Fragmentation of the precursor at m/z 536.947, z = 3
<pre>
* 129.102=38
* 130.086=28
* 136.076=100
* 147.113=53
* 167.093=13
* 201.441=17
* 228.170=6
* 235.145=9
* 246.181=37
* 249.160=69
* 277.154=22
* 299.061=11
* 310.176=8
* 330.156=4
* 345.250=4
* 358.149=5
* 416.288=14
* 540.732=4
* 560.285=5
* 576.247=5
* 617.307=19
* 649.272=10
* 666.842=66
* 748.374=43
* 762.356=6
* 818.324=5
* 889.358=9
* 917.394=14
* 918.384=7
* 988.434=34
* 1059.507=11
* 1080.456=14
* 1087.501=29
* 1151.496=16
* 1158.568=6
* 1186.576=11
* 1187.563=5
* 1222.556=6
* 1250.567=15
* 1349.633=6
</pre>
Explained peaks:
147.11	y1
246.18	y2
345.25	y3
416.29	y4
560.29	y10^2+
617.31	y11^2+
666.84	y12^2+
748.37	y13^2+
277.15	b2
129.10	y1-H2O
130.09	y1-NH3
228.17	y2-H2O
249.16	a2
136.08	imm(Y)
Proposed peptides:
1) IYVNSDRETDAVVK, 99%
Mods: none | Elemental formula: C69H113N19O25 | Calculated monoisotopic mass: 1607.8155 Da | Share of listed intensity explained: 64% | Bonds covered: 8 of 13 | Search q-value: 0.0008

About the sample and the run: Organism of origin: Tenebrio molitor. Sample details: material: ovary; time: 1 days post-eclosion. Digestion of the proteins employed trypsin. Mass spectrometer: Q Exactive HF. Fragmentation method: HCD.